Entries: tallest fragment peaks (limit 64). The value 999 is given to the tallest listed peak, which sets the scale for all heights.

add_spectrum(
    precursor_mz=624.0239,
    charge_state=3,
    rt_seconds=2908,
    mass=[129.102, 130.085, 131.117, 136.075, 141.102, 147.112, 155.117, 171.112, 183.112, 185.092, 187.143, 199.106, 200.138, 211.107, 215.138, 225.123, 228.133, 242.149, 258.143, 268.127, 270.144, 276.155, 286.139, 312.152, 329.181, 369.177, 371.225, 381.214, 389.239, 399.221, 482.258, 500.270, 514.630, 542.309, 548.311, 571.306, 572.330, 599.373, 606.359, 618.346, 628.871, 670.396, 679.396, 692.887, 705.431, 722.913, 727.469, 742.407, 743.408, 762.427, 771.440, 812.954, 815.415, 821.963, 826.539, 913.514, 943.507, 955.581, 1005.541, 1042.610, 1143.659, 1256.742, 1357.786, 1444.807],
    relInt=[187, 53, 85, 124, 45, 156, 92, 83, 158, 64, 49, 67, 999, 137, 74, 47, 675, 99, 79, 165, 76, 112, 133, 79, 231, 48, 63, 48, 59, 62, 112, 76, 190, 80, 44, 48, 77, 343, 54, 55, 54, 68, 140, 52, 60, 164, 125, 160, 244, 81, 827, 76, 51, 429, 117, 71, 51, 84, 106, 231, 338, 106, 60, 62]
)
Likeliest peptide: NLTPSTLTSEVKPLLEK [99%]
Modified residues: none | Theoretical neutral mass: 1869.0459 Da | Precursor error: +2.1 ppm | Matched intensity: 79% | Cleavages seen: 14 of 16 | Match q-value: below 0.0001 | Protein's organism: Caenorhabditis elegans | Precursor neutral mass: 1869.050 Da
Interpreted peaks: 147.112 -> y1, 276.155 -> y2, 389.239 -> y3, 599.373 -> y5, 727.469 -> y6, 826.539 -> y7, 955.581 -> y8, 1042.610 -> y9, 1143.659 -> y10, 572.330 -> y10++, 1256.742 -> y11, 628.871 -> y11++, 1357.786 -> y12, 679.396 -> y12++, 1444.807 -> y13, 722.913 -> y13++, 771.440 -> y14++, 514.630 -> y14+++, 821.963 -> y15++, 548.311 -> y15+++, 228.133 -> b2, 329.181 -> b3, 129.102 -> y1-H2O, 130.085 -> y1-NH3, 258.143 -> y2-H2O, 371.225 -> y3-H2O, 670.396 -> y12-H2O++, 762.427 -> y14-H2O++, 812.954 -> y15-H2O++, 211.107 -> b2-NH3, 312.152 -> b3-NH3, 200.138 -> a2, 618.346 -> precursor-NH3+++, 171.112 -> int. TP-CO, 185.092 -> int. PS, 187.143 -> int. LT-CO, 199.106 -> int. TP, 215.138 -> int. LT, 268.127 -> int. TPS-H2O, 286.139 -> int. TPS, 399.221 -> int. LTPS, 500.270 -> int. PSTLT

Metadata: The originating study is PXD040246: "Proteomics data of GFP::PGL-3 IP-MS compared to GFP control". Taxon: Caenorhabditis elegans. enzyme=trypsin. Spectra were acquired by HCD fragmentation; the instrument was Orbitrap Exploris 480.